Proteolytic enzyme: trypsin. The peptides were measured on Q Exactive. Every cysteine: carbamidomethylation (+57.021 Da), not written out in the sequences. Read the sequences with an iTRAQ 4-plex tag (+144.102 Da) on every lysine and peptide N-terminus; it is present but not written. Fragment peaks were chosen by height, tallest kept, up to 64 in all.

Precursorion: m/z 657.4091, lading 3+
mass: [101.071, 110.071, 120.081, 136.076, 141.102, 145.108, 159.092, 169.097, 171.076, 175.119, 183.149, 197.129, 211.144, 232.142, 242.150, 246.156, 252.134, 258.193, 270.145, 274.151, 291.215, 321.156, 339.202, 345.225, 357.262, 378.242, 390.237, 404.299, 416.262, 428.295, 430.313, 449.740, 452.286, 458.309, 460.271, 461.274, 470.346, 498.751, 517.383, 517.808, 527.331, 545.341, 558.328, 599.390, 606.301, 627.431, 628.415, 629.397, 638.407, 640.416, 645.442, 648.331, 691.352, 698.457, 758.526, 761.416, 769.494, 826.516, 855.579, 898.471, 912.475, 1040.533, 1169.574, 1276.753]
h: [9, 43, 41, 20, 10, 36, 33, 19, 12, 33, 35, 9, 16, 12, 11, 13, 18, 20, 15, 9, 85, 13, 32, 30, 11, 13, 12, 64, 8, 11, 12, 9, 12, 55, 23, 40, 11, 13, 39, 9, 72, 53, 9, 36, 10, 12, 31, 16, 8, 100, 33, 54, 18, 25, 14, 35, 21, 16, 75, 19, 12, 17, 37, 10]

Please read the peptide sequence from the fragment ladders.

Precursor at m/z 657.4091 and 3+, hence neutral mass 1969.205 Da.

The y series goes from the C-terminus, and its starting value is water plus a proton (19.018):
y1 291.215: +272.197 = K(+144.10)
y2 404.299: +113.084 = L/I
y3 517.383: +113.084 = L/I
y4 645.442: +128.059 = Q
y5 758.526: +113.084 = L/I
y6 855.579: +97.053 = P
From the last y ion to the whole peptide (MH+): 1114.63 = a stretch that the mass alone does not identify

b ladder (N-terminus first), start = proton (1.007):
b1 232.142: +231.135 = S with the terminal +144.10
b2 345.225: +113.083 = L/I
b3 458.309: +113.084 = L/I
b4 545.341: +87.032 = S
b ion 826.516: +281.175 = a stretch that the mass alone does not identify

Between the cleavages of b 826.516 and y 855.579, by the precursor mass: 289.13 = a stretch that the mass alone does not identify

These singly charged ions give only part of the sequence: SLLS[gap 281.175][gap 289.13]PLQLLK. Read L as L or I.

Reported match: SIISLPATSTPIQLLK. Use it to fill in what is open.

LPA weighs 281.174, for the gap of 281.175.
TST weighs 289.127, for the gap of 289.13.
Its calculated mass is 1969.207 Da, and the precursor gives 1969.205.

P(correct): 99%
Annotated peaks: immonium Q 101.07, PA-CO internal 141.10, whole tag 145.11, PA internal 169.10, LP-CO internal 183.15, LP internal 211.14, b1 232.14, IQ internal 242.15, PAT-H2O internal 252.13, PAT internal 270.15, y1 291.22, PIQ internal 339.20, b2 345.23, y2 404.30, y6^2+ 428.30, a3 430.31, PIQL internal 452.29, b3 458.31, y3 517.38, b4-H2O 527.33, b4 545.34, y4-H2O 627.43, y4-NH3 628.42, b5-H2O 640.42, y4 645.44, y5 758.53, b7 826.52, y6 855.58